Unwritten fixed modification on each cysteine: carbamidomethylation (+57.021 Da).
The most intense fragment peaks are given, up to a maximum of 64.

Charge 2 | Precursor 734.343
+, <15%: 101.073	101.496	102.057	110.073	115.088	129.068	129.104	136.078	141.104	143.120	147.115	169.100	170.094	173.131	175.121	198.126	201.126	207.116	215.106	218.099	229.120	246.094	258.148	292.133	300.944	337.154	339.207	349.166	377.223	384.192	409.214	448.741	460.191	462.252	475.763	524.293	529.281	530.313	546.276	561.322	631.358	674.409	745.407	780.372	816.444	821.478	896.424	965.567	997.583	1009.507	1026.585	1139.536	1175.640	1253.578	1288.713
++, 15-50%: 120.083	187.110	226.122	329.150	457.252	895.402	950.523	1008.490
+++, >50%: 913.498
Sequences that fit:
  DVNMIDSFHFDK (very strong, 99%)
Formula: C65H94N16O21S | Share of listed intensity explained: 27% | Backbone bonds with an ion: 8 of 11 | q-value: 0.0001 | From protein: DUF1846 domain-containing protein (RAK27_14905, A0AAW9JT05) | Position in protein: 232-243 | Taxon: Carnobacterium maltaromaticum | Measured neutral mass: 1466.671 Da
Annotated peaks:
Imm-H: 110.073
Imm-F: 120.083
y1-18: 129.104
y1: 147.115
a2: 187.110
b2: 215.106
b3: 329.150
y3: 409.214
b4: 460.191
y4: 546.276
y6: 780.372
y7: 895.402
y8: 1008.490
y9: 1139.536
y10: 1253.578
Further peaks fit a co-eluting peptide: PNHIVLFEPQIPANTGNIAR [z=3] - y1 175.121, b3 349.166, b4 462.252, y5 530.313, b5 561.322, y6 631.358, b6 674.409, y7 745.407, y8 816.444, b7 821.478, y9 913.498, b8 950.523, y10 1026.585, b10 1175.640, b11 1288.713

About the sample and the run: Conditions of this sample: material: bacterial cells; medium: meat simulation medium; time: exponential growth phase. enzyme=trypsin. Tandem mass spectra were obtained on Q Exactive HF-X by means of HCD fragmentation.